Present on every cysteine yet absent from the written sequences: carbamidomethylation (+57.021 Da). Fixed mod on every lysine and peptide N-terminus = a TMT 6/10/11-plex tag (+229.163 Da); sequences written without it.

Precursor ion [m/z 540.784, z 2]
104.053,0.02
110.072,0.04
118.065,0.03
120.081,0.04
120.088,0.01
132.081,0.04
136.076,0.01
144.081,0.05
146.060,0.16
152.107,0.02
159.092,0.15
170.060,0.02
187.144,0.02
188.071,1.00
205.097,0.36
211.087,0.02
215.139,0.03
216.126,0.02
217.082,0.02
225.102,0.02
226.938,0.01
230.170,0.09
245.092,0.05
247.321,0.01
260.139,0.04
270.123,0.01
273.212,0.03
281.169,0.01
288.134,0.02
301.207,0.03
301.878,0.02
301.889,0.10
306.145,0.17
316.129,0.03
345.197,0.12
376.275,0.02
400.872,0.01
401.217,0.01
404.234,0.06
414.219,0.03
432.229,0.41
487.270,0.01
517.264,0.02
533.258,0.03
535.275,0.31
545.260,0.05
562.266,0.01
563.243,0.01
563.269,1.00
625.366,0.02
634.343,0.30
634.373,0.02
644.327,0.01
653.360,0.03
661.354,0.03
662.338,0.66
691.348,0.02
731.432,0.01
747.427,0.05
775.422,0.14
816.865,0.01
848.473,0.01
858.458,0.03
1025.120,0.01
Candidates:
  DSMVLTW, 99%
Modified residues: only the fixed ones; Calculated monoisotopic mass: 1079.5524 Da; Backbone bonds with an ion: 6 of 6; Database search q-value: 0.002; Source protein: Titin (Ttn, A2ASS6); Taxon: Mus musculus; Observed mass: 1079.553 Da; Specificity: one end was not made by the enzyme; Stretches of unproven order: none
Interpreted peaks:
104.053	M immonium
159.092	W immonium
187.144	int. LT-CO
205.097	y1
215.139	int. LT
230.170	tag ion
288.134	y2-H2O
306.145	y2
345.197	b1
401.217	y3-H2O
404.234	a2
414.219	b2-H2O
432.229	b2
535.275	a3
545.260	b3-H2O
563.269	b3
634.343	a4
644.327	b4-H2O
662.338	b4
747.427	a5
775.422	b5
858.458	b6-H2O

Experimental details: Organism: Mus musculus. Conditions of this sample: material: heart; mixed conditions: sexes and strains or genotypes in one TMT set; fraction: 3. The enzyme used for digestion was trypsin. Fragment spectra were generated by HCD and measured on Q Exactive HF.